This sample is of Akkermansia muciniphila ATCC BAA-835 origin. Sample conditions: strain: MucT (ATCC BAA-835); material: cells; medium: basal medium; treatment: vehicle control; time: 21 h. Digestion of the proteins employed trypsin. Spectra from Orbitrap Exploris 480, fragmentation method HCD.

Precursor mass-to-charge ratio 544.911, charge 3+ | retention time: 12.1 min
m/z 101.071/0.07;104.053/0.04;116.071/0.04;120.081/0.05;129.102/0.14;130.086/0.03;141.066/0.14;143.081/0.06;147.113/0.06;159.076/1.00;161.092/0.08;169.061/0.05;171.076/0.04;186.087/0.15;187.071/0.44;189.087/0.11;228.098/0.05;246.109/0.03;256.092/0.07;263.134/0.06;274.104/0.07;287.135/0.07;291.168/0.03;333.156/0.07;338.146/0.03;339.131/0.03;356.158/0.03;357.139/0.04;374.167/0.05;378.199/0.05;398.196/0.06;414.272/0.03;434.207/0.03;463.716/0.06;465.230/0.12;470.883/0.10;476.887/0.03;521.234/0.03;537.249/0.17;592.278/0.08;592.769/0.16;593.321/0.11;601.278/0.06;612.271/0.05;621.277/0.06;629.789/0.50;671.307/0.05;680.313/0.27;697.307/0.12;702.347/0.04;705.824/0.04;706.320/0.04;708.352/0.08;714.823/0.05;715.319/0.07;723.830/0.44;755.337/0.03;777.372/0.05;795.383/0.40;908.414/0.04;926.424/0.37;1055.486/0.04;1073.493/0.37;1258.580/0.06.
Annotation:
147.11  y1+ +K
291.17  y3+ +GS
378.20  y4+ +S
465.23  y5+ +S
593.32  y6+ +K
708.35  y7+ +D
795.38  y8+ +S
398.20  y8++
926.42  y9+ +M
463.72  y9++
1073.49  y10+ +F
537.25  y10++
601.28  y11++ +Q
1258.58  y12+ +G
629.79  y12++
680.31  y13++ +T
723.83  y14++ +S
187.07  b2+ +DA
274.10  b3+ +S
129.10  y1-H2O+
130.09  y1-NH3+
777.37  y8-H2O+
908.41  y9-H2O+
1055.49  y10-H2O+
592.28  y11-H2O++
592.77  y11-NH3++
621.28  y12-NH3++
671.31  y13-H2O++
714.82  y14-H2O++
715.32  y14-NH3++
169.06  b2-H2O+
256.09  b3-H2O+
357.14  b4-H2O+
159.08  a2+
246.11  a3+
161.09  int. ST-CO
171.08  int. ST-H2O
186.09  int. GQ
189.09  int. ST
287.14  int. TGQ
333.16  int. GQF
374.17  int. STGQ
434.21  int. TGQF
101.07  Q immonium
104.05  M immonium
120.08  F immonium
Possible sequences:
* DASTGQFMSDKSSGSK [0.99]
Modified residues: none | Chemical formula: C65H105N19O28S | Calculated monoisotopic mass: 1631.7097 Da | Intensity explained: 87% | Cleavages seen: 13 of 15 | Source protein: Uncharacterized protein (CXT95_01455, A0A2N8IXS5) | Protein positions: 46-61